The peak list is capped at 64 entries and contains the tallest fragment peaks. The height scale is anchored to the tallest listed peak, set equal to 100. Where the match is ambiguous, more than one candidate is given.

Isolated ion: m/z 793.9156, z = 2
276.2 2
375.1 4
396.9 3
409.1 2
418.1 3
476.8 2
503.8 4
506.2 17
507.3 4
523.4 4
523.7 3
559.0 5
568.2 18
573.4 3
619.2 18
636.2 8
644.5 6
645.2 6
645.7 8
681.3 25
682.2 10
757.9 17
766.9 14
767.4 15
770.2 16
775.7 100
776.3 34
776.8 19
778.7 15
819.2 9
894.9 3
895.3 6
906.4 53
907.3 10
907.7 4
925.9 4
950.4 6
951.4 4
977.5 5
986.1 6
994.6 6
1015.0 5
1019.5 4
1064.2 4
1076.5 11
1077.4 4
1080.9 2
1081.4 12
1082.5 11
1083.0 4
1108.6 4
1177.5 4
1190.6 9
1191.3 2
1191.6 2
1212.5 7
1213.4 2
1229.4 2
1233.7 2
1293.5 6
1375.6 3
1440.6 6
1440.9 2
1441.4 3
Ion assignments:
375.1	y3
506.2	y4
619.2	y5
819.2	y7
906.4	y8
1019.5	y9
1076.5	y10
1190.6	y11
645.7	y12++
568.2	b5
681.3	b6
1081.4	b10
1212.5	b11
1440.6	b13
950.4	b9-H2O
507.3	y4 isotope
682.2	b6 isotope
907.3	y8 isotope
1077.4	y10 isotope
1082.5	b10 isotope
1213.4	b11 isotope
Leading candidate: [-17.0265]-QWVNGLSSLIMDLK
P(correct): 0.99
Mods: cyclisation to pyroglutamate on the N-terminus | Elemental formula: C72H115N17O21S | Precursor mass error: -0.5 ppm | Explained intensity: 40% | Bond coverage: 10 of 13 | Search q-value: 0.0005 | Order not shown by the fragments: Q1-W2, S8-L9, D12-L13

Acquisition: organism=Saccharomyces cerevisiae. The sample: material: Rad3-protein A immunoprecipitate (TFIIH) from whole-cell extract; medium: CSM minus leucine; extract: IgG pull-down, TEV elution, trypsin digest. Protein cleavage by trypsin. Tandem mass spectra were obtained on Orbitrap Eclipse. MS2 resolution: low (0.5 m/z tolerance).